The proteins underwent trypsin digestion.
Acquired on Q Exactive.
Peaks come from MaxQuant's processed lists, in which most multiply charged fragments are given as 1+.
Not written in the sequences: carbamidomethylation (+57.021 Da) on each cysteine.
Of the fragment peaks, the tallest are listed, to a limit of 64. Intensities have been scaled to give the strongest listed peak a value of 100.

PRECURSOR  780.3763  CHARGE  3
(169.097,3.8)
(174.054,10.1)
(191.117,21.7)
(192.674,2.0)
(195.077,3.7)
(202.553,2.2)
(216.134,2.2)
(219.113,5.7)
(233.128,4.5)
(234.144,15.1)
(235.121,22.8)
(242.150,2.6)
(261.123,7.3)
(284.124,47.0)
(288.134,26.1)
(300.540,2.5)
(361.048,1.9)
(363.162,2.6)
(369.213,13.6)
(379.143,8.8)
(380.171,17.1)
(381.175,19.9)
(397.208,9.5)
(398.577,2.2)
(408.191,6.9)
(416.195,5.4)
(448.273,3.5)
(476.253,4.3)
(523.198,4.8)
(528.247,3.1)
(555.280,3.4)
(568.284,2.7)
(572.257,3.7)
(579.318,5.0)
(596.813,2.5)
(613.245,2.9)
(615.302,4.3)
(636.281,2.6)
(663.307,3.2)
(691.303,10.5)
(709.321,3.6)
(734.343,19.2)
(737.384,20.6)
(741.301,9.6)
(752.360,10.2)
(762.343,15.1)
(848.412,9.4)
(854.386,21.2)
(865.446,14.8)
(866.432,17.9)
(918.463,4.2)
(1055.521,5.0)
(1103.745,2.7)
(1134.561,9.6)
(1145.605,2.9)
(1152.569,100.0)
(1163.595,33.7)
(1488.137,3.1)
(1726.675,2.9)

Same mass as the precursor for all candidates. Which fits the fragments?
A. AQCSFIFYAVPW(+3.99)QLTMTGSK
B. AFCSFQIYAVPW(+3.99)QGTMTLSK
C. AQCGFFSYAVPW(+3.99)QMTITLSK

AFCSFQIYAVPW(+3.99)QGTMTLSK, choice B.

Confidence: good
Ion assignments:
191.12,a2
216.13,y2-H2O
219.11,b2
234.14,y2
242.15,internal QI
288.13,internal PW(+3.99)
379.14,b3
416.20,internal PW(+3.99)Q
448.27,y4
476.25,internal SFQI
523.20,internal CSFQ
568.28,y10-NH3 2+
579.32,y5
613.25,b5
737.38,y7
741.30,b6
848.41,y8-NH3
854.39,b7
865.45,y8
1055.52,y9
1134.56,y19 2+
1152.57,y10